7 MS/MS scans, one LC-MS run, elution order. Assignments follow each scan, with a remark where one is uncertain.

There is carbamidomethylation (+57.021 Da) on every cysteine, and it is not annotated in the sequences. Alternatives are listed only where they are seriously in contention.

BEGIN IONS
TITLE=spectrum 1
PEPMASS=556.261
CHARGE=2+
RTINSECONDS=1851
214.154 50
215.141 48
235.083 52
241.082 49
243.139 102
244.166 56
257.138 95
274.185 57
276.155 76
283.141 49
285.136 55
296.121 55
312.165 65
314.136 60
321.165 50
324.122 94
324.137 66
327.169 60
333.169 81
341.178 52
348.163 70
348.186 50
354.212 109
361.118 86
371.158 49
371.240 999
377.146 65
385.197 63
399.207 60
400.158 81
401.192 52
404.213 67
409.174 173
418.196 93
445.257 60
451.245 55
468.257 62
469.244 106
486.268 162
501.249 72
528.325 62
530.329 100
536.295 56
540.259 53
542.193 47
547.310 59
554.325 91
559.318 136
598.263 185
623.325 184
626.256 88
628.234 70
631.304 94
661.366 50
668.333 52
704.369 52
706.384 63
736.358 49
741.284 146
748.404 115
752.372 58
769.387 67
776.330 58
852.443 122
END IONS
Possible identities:
* [-17.0265]-QTEFHDPVR (0.55)
Ions assigned: 371.24 is y3, 598.26 is a5, 623.33 is y5, 486.27 is y4, 741.28 is b6, 354.21 is y3-NH3, 469.24 is y4-NH3, 324.12 is b3-H2O, 626.26 is b5, 400.16 is int(FHD), 312.17 is y5++, 468.26 is y4-H2O, 314.14 is a3, 274.19 is y2

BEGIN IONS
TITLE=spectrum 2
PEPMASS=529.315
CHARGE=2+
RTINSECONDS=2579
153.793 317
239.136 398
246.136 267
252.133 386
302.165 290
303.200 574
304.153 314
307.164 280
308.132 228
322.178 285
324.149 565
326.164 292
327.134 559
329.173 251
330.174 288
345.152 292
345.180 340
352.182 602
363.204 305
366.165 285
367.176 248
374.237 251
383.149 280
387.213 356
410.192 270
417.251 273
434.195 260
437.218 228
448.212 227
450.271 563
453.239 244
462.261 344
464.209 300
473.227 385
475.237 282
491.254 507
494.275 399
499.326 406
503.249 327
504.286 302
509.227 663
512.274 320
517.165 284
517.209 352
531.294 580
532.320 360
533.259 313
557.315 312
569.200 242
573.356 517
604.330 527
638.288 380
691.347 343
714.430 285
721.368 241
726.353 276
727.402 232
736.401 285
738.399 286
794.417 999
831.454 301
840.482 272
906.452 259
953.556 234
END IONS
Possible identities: not identified

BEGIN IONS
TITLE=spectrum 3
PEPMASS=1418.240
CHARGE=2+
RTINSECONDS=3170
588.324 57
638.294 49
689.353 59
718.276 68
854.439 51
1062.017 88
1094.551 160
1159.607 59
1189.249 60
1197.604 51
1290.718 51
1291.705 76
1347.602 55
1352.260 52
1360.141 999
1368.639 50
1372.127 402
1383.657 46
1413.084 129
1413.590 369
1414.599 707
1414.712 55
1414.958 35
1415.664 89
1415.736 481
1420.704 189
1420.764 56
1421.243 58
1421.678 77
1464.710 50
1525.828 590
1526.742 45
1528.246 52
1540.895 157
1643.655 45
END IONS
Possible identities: none found

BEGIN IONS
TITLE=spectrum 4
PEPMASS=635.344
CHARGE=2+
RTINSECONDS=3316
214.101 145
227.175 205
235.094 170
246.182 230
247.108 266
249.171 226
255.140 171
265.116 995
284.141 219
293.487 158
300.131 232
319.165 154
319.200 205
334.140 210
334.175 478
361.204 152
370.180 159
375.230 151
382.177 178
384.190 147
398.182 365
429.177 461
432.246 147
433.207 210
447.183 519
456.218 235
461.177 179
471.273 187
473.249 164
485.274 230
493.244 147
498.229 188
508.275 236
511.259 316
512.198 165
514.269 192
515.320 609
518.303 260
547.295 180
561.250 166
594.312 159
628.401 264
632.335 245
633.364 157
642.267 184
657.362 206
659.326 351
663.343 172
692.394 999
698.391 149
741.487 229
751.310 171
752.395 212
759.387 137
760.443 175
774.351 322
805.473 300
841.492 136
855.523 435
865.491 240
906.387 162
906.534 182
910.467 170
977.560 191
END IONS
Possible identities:
* EYATILAFDVK (0.80)
Ions assigned: 692.39 is y6, 265.12 is a2, 447.18 is b4-H2O, 805.47 is y7, 508.28 is y4, 246.18 is y2, 334.14 is int(AFD), 433.21 is int(AFDV), 977.56 is y9, 906.53 is y8, 361.20 is y3

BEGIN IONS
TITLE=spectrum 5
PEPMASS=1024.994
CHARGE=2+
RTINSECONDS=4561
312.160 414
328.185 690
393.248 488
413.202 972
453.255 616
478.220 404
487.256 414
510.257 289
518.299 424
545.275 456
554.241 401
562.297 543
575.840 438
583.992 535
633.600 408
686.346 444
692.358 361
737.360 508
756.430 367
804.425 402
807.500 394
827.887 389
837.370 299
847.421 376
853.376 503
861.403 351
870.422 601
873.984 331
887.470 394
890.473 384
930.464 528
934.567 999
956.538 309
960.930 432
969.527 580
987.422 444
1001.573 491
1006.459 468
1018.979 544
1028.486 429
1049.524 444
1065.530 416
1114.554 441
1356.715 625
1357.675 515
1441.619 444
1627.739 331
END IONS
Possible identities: unassigned

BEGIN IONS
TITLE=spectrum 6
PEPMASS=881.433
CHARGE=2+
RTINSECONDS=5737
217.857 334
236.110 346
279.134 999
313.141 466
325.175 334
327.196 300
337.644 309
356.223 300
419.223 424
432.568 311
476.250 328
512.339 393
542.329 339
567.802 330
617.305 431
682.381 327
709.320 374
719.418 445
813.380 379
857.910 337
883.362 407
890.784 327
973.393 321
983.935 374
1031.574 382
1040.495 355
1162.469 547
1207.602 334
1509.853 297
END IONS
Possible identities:
* ASGLFSFQKSMASGSTR (0.55)
Ions assigned: 709.32 is y7, 476.25 is b5

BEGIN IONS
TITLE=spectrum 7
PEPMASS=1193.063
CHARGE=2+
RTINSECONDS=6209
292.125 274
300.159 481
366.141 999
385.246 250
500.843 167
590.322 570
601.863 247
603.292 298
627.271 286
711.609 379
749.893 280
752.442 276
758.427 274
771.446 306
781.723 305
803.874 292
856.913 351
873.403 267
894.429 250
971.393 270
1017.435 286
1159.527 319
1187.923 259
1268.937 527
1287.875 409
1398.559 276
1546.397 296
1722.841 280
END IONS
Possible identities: not identified

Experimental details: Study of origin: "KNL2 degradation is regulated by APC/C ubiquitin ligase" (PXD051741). Organism(s): Arabidopsis thaliana. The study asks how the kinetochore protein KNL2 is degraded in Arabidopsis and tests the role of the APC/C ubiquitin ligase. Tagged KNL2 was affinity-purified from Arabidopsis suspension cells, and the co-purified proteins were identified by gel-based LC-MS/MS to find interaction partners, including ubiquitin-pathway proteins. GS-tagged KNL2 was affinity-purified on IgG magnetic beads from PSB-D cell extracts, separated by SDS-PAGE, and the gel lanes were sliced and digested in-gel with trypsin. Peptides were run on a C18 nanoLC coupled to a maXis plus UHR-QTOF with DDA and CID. The sample: extract: IgG bead affinity purification, in-gel tryptic digest. Digestion enzyme: trypsin. Measurements were performed with maXis as the instrument.